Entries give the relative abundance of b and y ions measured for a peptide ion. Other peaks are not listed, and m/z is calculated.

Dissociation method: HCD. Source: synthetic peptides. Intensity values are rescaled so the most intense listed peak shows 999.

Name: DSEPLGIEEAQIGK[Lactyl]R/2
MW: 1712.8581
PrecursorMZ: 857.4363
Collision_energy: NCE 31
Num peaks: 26
175.119 308 y1
203.066 126 b2
332.109 79 b3
375.235 63 y2
429.162 157 b4
432.257 397 y3
542.246 75 b5
545.341 261 y4
558.306 19 y9^2+
586.817 39 y10^2+
599.267 144 b6
673.399 206 y5
691.886 769 y12^2+
712.351 138 b7
744.436 319 y6
799.923 8 y14^2+
873.479 343 y7
970.436 4 b9
1002.521 999 y8
1041.474 5 b10
1115.605 258 y9
1169.532 15 b11
1172.627 784 y10
1282.616 32 b12
1285.711 179 y11
1382.764 270 y12

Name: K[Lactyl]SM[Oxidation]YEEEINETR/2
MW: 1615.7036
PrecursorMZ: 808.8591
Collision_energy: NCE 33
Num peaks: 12
175.119 999 y1
276.167 162 y2
288.155 248 b2
405.209 110 y3
435.191 171 b3
519.252 143 y4
632.336 192 y5
761.379 169 y6
890.421 306 y7
1019.464 302 y8
1182.527 457 y9
1416.595 175 y11

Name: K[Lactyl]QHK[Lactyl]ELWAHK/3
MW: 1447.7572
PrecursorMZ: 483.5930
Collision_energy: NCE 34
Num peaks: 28
147.113 515 y1
178.108 15 y3^2+
233.624 40 b3^2+
271.148 35 y4^2+
284.172 999 y2
327.690 66 y5^2+
329.182 243 b2
333.682 264 b4^2+
355.209 695 y3
398.203 492 b5^2+
454.745 75 b6^2+
466.241 861 b3
492.269 69 y7^2+
541.288 926 y4
547.785 57 b7^2+
560.799 273 y8^2+
583.304 57 b8^2+
624.828 22 y9^2+
651.833 23 b9^2+
654.372 460 y5
666.357 381 b4
783.415 290 y6
795.400 937 b5
908.484 385 b6
983.531 182 y7
1094.563 77 b7
1120.590 21 y8
1165.600 144 b8

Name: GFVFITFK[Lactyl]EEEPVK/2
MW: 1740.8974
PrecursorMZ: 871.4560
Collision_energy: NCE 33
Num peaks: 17
147.113 313 y1
205.097 494 b2
246.181 51 y2
304.166 623 b3
343.234 425 y3
451.234 90 b4
472.277 114 y4
539.277 49 y8^2+
601.319 111 y5
730.362 170 y6
769.411 84 y12^2+
798.403 999 b13^2+
930.478 287 y7
1077.546 120 y8
1178.594 590 y9
1291.678 267 y10
1438.746 209 y11

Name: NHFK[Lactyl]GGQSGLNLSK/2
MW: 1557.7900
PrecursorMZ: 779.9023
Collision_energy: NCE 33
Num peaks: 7
147.113 274 y1
234.145 448 y2
252.109 999 b2
399.178 379 b3
461.272 224 y4
960.511 318 y10
985.449 186 b9

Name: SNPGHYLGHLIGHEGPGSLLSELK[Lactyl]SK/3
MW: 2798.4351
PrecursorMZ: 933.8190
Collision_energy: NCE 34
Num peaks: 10
147.113 387 y1
234.145 610 y2
299.135 108 b3
385.185 999 b7^2+
434.261 764 y3
438.755 94 y7^2+
547.345 517 y4
676.388 511 y5
876.504 579 y7
1189.611 327 b11

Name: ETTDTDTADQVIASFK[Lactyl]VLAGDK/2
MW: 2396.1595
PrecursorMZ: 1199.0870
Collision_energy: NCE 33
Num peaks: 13
147.113 289 y1
231.098 119 b2
319.161 478 y3
390.198 613 y4
503.282 999 y5
602.351 529 y6
802.467 419 y7
949.535 235 y8
1036.567 612 y9
1107.604 668 y10
1220.688 622 y11
1319.757 297 y12
1562.842 214 y14

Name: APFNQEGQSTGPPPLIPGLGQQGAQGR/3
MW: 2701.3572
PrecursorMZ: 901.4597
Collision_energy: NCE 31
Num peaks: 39
169.097 23 b2
175.119 117 y1
232.140 36 y2
316.166 12 b3
360.199 32 y3
372.691 3 y7^2+
430.208 51 b4
457.744 11 y9^2+
488.258 90 y5
534.781 738 y11^2+
558.267 55 b5
591.323 21 y12^2+
616.316 85 y6
687.310 72 b6
696.391 9 y14^2+
744.375 43 y7
744.918 76 y15^2+
793.444 24 y16^2+
801.396 188 y8
821.955 3 y17^2+
872.390 74 b8
872.479 6 y18^2+
914.480 34 y9
915.995 3 y19^2+
959.422 1 b9
971.502 68 y10
1008.535 23 y21^2+
1060.469 23 b10
1068.554 999 y11
1117.491 107 b11
1181.639 48 y12
1214.544 37 b12
1294.723 11 y13
1391.775 56 y14
1408.649 2 b14
1488.828 28 y15
1521.733 20 b15
1634.817 19 b16
1642.902 2 y17

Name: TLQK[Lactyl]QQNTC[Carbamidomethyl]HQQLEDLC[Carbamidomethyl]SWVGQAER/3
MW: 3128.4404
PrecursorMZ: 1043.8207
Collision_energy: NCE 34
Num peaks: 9
175.119 711 y1
215.139 365 b2
343.198 257 b3
457.241 197 b7^2+
543.314 172 b4
560.279 999 y5
659.347 565 y6
845.426 372 y7
932.458 642 y8

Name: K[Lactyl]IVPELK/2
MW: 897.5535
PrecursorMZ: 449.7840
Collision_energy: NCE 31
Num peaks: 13
147.113 369 y1
260.197 503 y2
293.184 9 y5^2+
314.207 630 b2
349.726 2 y6^2+
389.239 82 y3
413.276 326 b3
486.292 872 y4
510.329 12 b4
585.361 999 y5
639.371 74 b5
698.445 211 y6
752.455 25 b6